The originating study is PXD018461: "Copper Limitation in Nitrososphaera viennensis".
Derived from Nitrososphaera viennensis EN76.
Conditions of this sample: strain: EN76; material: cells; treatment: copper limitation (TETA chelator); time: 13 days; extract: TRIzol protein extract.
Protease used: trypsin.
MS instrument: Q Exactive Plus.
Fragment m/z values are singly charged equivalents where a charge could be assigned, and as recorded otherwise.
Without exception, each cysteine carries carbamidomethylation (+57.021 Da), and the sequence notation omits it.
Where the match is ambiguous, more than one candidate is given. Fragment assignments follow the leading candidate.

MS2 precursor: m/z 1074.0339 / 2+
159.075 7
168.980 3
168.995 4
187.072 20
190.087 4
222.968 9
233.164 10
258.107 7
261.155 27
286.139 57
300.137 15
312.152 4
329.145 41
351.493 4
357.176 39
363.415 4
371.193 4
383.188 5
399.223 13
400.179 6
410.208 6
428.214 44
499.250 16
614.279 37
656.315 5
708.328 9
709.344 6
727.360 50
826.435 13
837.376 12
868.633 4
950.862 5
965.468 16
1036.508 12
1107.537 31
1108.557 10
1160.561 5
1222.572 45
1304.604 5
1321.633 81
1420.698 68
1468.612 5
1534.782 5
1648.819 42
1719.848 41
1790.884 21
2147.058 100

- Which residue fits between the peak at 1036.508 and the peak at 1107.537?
  Gap: 71.029 | Match: alanine (A) | Residue mass: 71.037

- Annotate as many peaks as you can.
  261.155: y2 +NK, 708.328: y7, 837.376: y8 +E, 965.468: y9 +K, 1036.508: y10 +A, 1107.537: y11 +A, 1222.572: y12 +D, 1321.633: y13 +V, 1420.698: y14 +V, 1648.819: y16 +DL, 1719.848: y17 +A, 1790.884: y18 +A, 187.072: b2 +DA, 286.139: b3 +V, 357.176: b4 +A, 428.214: b5 +A, 499.250: b6 +A, 614.279: b7 +D, 727.360: b8 +L, 826.435: b9 +V, 1304.604: y13-NH3, 410.208: b5-H2O, 709.344: b8-H2O, 159.075: a2, 2147.058: precursor, 258.107: int AAD, 329.145: int AAAD, 371.193: int AADL, 399.223: int ADLV

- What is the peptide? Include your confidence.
  1) DAVAAADLVVDAAKEGGGFENK (0.99)

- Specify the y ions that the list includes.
  y2, y7, y8, y9, y10, y11, y12, y13, y14, y16, y17 and y18.